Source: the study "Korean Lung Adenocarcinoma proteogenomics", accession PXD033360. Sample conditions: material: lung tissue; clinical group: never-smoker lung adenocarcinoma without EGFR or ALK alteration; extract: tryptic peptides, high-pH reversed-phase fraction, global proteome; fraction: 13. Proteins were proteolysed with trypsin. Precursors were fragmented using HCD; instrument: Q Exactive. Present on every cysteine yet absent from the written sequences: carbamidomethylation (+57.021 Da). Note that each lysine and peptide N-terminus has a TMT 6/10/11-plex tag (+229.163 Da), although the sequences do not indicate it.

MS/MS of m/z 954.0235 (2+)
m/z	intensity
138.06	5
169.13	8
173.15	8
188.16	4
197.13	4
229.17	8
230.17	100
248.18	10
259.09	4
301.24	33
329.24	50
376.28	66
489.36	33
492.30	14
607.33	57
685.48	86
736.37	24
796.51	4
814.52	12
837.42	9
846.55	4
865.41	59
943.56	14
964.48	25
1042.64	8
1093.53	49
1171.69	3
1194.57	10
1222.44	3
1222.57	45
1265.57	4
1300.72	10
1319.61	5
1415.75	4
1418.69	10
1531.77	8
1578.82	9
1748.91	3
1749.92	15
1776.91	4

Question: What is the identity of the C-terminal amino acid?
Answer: K, lysine.

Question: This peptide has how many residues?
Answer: 12 residues.

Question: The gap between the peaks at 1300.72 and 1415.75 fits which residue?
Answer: Peak-to-peak difference 115.03; matches aspartate (D), residue mass 115.03.

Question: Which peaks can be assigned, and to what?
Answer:
  376.28 y1
  489.36 y2
  685.48 y4
  814.52 y5
  943.56 y6
  1042.64 y7
  1171.69 y8
  1300.72 y9
  1415.75 y10
  1578.82 y11
  329.24 b1
  492.30 b2
  607.33 b3
  736.37 b4
  865.41 b5
  964.48 b6
  1093.53 b7
  1222.57 b8
  1319.61 b9
  1418.69 b10
  1531.77 b11
  796.51 y5-H2O
  301.24 a1
  837.42 a5
  1194.57 a8
  169.13 PV-CO internal
  197.13 PV internal
  259.09 EE internal
  230.17 intact tag

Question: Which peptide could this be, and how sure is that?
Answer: VYDEEVEEPVLK
Match confidence: 99%

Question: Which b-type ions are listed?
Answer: b1, b2, b3, b4, b5, b6, b7, b8, b9, b10 and b11.